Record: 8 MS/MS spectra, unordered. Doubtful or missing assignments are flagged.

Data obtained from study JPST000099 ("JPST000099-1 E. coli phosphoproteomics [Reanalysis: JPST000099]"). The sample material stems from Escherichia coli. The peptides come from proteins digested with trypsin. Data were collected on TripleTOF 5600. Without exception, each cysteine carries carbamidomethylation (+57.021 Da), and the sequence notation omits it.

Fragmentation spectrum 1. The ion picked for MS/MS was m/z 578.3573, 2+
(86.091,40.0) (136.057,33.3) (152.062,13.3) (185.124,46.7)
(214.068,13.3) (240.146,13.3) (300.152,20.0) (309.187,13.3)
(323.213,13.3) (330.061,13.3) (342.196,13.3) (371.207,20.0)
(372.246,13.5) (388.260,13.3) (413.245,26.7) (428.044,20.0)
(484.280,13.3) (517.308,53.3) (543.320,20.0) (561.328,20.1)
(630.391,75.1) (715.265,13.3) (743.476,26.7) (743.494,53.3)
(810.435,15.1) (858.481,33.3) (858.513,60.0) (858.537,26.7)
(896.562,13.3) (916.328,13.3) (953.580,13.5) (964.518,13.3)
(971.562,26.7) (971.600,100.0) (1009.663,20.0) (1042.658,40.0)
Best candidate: LALDLLEQIK (confidence 99%)
Elemental formula: C53H94N12O16
Theoretical neutral mass: 1154.6911 Da
Mass error: +7.8 ppm
Bonds covered: 6 of 9
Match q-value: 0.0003
Protein's organism: Escherichia coli
Fragment ions: y6++ = 372.246, y3 = 388.260, b4 = 413.245, internal-LLEQ = 484.280, y4 = 517.308, y5 = 630.391, y6 = 743.476, y7 = 858.513, y8-H2O = 953.580, y8 = 971.600

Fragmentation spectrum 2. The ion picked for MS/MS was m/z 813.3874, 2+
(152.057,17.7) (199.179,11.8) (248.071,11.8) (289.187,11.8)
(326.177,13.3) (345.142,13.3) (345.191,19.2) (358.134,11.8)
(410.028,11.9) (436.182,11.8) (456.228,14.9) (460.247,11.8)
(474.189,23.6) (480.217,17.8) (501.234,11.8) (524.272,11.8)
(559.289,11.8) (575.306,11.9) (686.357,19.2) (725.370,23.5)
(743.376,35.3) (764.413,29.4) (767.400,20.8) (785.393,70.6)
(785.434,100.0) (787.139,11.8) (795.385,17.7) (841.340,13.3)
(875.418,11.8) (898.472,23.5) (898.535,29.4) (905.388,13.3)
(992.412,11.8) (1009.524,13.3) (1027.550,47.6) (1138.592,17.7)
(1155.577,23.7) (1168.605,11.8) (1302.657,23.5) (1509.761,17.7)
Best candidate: GVS(ph)FQELPIDGNAAK (confidence 90%)
Elemental formula: C68H109N18O26P
Theoretical neutral mass: 1624.7498 Da
Mass error: +6.4 ppm
Bonds covered: 5 of 14
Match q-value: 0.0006
Protein's organism: Escherichia coli
Fragment ions: y3 = 289.187, internal-DGNA = 358.134, y5 = 460.247, b5-H3PO4 = 501.234, b7-H3PO4 = 743.376, y8-H2O = 767.400, b7 = 841.340, y10-H2O = 1009.524, y11 = 1155.577, y12 = 1302.657

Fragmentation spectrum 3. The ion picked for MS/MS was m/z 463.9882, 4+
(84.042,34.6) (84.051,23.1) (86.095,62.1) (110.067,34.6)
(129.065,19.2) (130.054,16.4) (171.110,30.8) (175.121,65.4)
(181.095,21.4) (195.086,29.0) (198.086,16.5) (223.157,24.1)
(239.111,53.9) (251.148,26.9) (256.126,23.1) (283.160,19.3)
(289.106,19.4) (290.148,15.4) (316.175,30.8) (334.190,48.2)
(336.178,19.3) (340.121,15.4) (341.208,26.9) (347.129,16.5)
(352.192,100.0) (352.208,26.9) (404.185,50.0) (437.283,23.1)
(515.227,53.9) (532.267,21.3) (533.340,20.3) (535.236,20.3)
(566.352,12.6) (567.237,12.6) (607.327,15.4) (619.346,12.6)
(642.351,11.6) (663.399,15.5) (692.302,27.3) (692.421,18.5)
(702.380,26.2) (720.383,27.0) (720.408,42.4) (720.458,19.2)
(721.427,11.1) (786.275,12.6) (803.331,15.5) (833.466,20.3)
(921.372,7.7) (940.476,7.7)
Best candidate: ITHIPTGIVTQCQNDR (confidence 90%)
Elemental formula: C77H129N25O26S
Theoretical neutral mass: 1851.9261 Da
Mass error: -1.3 ppm
Bonds covered: 6 of 15
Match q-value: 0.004
Protein's organism: Escherichia coli
Fragment ions: L/I immonium = 86.095, y1 = 175.121, y2 = 290.148, b3-H2O = 334.190, b3 = 352.192, y3 = 404.185, y4-NH3 = 515.227, b7-H2O = 702.380, b7 = 720.408, y7 = 921.372

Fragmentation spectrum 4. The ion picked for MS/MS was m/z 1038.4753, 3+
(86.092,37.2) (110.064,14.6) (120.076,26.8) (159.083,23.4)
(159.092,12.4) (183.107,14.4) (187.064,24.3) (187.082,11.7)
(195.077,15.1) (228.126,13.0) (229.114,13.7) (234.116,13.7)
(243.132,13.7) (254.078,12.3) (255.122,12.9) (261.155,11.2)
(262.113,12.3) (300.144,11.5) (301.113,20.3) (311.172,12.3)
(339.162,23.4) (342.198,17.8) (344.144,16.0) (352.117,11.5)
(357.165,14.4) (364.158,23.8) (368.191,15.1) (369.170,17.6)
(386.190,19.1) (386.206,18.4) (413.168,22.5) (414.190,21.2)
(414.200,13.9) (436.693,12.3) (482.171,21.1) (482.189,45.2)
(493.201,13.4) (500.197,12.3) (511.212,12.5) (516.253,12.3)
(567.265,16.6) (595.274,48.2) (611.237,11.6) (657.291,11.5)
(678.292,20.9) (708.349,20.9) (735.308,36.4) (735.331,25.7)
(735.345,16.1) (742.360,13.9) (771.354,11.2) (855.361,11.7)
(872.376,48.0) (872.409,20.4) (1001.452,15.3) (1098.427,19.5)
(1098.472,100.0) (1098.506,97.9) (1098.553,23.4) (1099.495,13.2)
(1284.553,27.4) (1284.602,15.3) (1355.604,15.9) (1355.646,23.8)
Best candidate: LGGGELNFS(ph)SDIDLIFAWPEHGCTQGGR (confidence 45%); alternatively LGGGELNFSS(ph)DIDLIFAWPEHGCTQGGR (confidence 40%)
These differ only in where the modification sits.
Protein's organism: Escherichia coli
Fragment ions for the leading candidate: W immonium = 159.092, internal-GGGE = 301.113, internal-DID = 344.144, a5 = 386.206, b5 = 414.200, y8++ = 436.693, y6 = 678.292, y7 = 735.331, b8-NH3 = 771.354, y8-NH3 = 855.361, y8 = 872.376, y10 = 1098.472, y11 = 1284.553, y12 = 1355.604

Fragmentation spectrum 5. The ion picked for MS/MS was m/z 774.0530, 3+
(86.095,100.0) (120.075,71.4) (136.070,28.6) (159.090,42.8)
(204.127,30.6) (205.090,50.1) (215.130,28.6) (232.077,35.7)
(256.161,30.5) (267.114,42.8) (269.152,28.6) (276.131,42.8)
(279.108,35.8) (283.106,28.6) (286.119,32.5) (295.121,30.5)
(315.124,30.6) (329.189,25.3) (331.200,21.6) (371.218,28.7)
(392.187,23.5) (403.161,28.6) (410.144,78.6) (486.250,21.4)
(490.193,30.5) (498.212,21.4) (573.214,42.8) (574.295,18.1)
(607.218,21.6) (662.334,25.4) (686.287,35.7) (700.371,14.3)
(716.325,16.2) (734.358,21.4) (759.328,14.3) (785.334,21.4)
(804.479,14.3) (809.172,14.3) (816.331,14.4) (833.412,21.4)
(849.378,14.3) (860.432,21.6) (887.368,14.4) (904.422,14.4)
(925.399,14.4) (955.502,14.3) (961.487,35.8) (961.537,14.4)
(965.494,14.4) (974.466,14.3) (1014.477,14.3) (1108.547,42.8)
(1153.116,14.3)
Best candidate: MYDYIIVGSGLFGAVCANELK (confidence 90%)
Elemental formula: C105H162N24O31S2
Theoretical neutral mass: 2319.1279 Da
Mass error: +4.0 ppm
Bonds covered: 7 of 20
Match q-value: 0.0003
Protein's organism: Escherichia coli
Fragment ions: L/I immonium = 86.095, a2 = 267.114, internal-DYI = 392.187, b3 = 410.144, y4-NH3 = 486.250, b4 = 573.214, b5 = 686.287, y6 = 734.358, y7 = 833.412, y9 = 961.487, y10 = 1108.547

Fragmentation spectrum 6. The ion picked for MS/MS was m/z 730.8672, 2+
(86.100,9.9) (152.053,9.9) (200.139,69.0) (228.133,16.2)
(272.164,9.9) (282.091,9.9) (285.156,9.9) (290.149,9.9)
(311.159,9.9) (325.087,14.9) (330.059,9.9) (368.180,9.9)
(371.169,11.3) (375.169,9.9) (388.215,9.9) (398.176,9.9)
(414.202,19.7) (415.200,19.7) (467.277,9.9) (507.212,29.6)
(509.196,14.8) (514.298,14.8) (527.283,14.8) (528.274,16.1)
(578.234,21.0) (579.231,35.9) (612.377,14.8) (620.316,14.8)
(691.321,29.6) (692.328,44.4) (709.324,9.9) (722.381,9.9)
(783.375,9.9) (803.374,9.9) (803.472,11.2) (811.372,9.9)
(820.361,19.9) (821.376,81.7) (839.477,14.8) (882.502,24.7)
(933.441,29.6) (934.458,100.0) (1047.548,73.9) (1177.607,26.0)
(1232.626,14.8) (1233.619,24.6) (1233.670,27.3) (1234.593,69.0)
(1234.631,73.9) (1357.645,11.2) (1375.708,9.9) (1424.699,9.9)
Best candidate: NIGEILELAGCDR as its M+1 isotope (confidence 90%)
Elemental formula: C60H102N18O22S
Theoretical neutral mass: 1458.7137 Da
Bonds covered: 8 of 12
Fragment ions: a2 = 200.139, b2 = 228.133, b3 = 285.156, y2 = 290.149, b4 = 414.202, b5 = 527.283, y5 = 578.234, y6 = 691.321, y6 M+1 = 692.328, y7 = 820.361, b8 = 882.502, y8 = 933.441

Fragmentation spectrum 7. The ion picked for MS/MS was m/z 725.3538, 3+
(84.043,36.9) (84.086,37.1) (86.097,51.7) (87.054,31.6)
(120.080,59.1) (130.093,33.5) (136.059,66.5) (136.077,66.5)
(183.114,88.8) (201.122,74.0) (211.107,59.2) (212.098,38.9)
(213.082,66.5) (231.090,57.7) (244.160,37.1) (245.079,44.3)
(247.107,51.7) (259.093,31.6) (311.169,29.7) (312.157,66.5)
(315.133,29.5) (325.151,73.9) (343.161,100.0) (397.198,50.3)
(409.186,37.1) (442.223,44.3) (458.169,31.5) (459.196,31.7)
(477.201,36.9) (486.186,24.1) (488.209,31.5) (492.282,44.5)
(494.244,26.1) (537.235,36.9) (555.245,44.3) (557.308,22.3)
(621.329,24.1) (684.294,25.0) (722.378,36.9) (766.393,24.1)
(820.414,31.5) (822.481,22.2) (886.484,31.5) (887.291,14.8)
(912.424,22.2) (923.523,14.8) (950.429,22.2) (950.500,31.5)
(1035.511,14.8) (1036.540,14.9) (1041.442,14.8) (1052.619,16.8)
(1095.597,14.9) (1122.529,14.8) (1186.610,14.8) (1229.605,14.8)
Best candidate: EVNVPDIGGDEVEVTEVM(ox)VK (confidence 90%)
Elemental formula: C92H152N22O36S
Theoretical neutral mass: 2173.0460 Da
Mass error: -3.0 ppm
Bonds covered: 6 of 19
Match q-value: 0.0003
Protein's organism: Escherichia coli
Fragment ions: E-H2O immonium = 84.043, L/I immonium = 86.097, N immonium = 87.054, a2 = 201.122, b2-H2O = 211.107, y5++ = 311.169, internal-VPD = 312.157, b3-H2O = 325.151, b3 = 343.161, b4 = 442.223, internal-TEVM(ox) = 477.201, y4 = 492.282, internal-PDIGGD = 555.245, y5 = 621.329, y6 = 722.378, y8 = 950.500

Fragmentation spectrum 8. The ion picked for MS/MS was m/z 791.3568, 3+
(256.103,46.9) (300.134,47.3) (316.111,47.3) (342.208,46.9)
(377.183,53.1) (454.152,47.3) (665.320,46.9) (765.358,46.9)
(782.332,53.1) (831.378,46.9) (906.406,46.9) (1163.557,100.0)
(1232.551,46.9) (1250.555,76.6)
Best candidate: VETTDGVVQLSGT(ph)VDSQAQSDR (confidence 25%); alternatively VETT(ph)DGVVQLSGTVDSQAQSDR (confidence 10%); alternatively VET(ph)TDGVVQLSGTVDSQAQSDR (confidence 10%); alternatively VETTDGVVQLS(ph)GTVDSQAQSDR (confidence 10%)
These differ only in where the modification sits.
Fragment ions for the leading candidate: y3 = 377.183, y8 = 906.406, y12-H3PO4 = 1232.551